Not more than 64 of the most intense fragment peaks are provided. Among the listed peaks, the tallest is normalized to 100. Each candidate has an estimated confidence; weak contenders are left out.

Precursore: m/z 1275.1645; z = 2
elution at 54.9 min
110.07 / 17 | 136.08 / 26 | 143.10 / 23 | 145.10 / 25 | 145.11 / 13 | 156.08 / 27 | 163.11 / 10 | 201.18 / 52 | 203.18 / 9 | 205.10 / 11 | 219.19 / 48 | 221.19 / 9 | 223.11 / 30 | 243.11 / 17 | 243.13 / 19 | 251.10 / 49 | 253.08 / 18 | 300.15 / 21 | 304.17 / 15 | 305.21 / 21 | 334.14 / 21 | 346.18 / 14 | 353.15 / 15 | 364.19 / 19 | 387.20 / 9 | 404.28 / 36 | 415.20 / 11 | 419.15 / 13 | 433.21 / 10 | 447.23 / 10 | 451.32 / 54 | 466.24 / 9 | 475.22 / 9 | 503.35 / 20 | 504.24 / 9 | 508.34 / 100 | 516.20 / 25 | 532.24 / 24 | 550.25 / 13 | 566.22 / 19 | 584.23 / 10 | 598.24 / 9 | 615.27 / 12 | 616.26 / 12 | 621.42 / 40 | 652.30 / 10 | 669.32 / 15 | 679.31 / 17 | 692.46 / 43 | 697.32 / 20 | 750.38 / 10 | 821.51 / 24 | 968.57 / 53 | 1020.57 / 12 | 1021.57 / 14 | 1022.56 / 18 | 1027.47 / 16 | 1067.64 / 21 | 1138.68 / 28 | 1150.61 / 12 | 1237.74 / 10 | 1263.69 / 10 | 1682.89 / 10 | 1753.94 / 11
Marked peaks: Imm-Y (136.08); internal-GF (205.10); a2+ (223.11); internal-IE (243.13); b2+ (251.10); internal-IEG (300.15); internal-GFV (304.17); internal-EGF (334.14); b3-H2O+ (346.18); b3+ (364.19); internal-EGFV (433.21); internal-IEGF (447.23); y1+ (451.32); b4-H2O+ (475.22); y2+ (508.34); b5-H2O+ (532.24); b5+ (550.25); y3+ (621.42); a6+ (669.32); b6-H2O+ (679.31); y4+ (692.46); b6+ (697.32); y5+ (821.51); y6+ (968.57); y7+ (1067.64); y8+ (1138.68); y9+ (1237.74); y13+ (1682.89); y14+ (1753.94)
ID: SYIEGFVASQDDVAVFEALGK(itraq8) (99%)
Modifications: an iTRAQ 8-plex tag on K21 | Chemical formula: C109[13C]7H177N26[15N]O37 | Calculated monoisotopic mass: 2548.3004 Da | Protein's organism: Penaeus vannamei | Neutral mass: 2548.314 Da | Order not fixed by the main ion series: S1-Y2, E4-G5, S9-D12

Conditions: The sample material stems from Penaeus vannamei. Sample conditions: material: hepatopancreas; treatment: white spot syndrome virus infection; time: 12 h post infection. Cleavage enzyme: trypsin. Instrument of acquisition: Q Exactive HF.